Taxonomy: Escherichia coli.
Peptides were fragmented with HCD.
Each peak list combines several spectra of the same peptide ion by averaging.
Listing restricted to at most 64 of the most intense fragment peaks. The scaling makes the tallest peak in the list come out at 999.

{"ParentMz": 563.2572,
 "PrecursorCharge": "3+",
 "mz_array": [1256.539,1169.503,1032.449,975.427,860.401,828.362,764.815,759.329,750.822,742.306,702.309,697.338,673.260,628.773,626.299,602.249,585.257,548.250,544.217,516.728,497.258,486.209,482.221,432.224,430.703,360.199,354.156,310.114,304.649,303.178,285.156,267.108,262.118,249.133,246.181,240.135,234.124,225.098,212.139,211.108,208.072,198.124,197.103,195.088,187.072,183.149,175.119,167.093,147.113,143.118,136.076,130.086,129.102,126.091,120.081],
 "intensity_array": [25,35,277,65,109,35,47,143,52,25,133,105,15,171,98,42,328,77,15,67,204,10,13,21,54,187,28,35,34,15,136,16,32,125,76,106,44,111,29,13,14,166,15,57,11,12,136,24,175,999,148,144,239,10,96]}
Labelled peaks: {"y(1) +R": 175.119, "y(2) +Q": 303.178, "y(3) +G": 360.199, "y(4) +H": 497.258, "y(4)++": 249.133, "y(5) +E": 626.299, "y(6) +A": 697.338, "y(7) +Y": 860.401, "y(7)++": 430.703, "y(8) +D": 975.427, "y(9) +G": 1032.449, "y(9)++": 516.728, "y(10) +H": 1169.503, "y(10)++": 585.257, "y(11) +S": 1256.539, "y(11)++": 628.773, "y(12)++ +F": 702.309, "y(13)++ +N": 759.329, "b(2) +[+57.0215]-LN": 285.156, "b(3) +F": 432.224, "b(7)": 828.362, "y(5)-H2O++": 304.649, "y(13)-NH3++": 750.822, "a(1)": 143.118, "int. HG-CO": 167.093, "int. HG": 195.088, "int. SH-CO": 197.103, "int. SH": 225.098, "int. NF-CO": 234.124, "int. NF": 262.118, "int. EH": 267.108, "int. HGD": 310.114, "int. NFSH": 486.209, "immonium F": 120.081, "immonium Y": 136.076}
Rank 1: [+57.0215]-LNFSHGDYAEHGQR (confident, 99%)
Modifications: carbamidomethylation on the N-terminus | Theoretical neutral mass: 1686.7499 Da | Explained intensity: 77%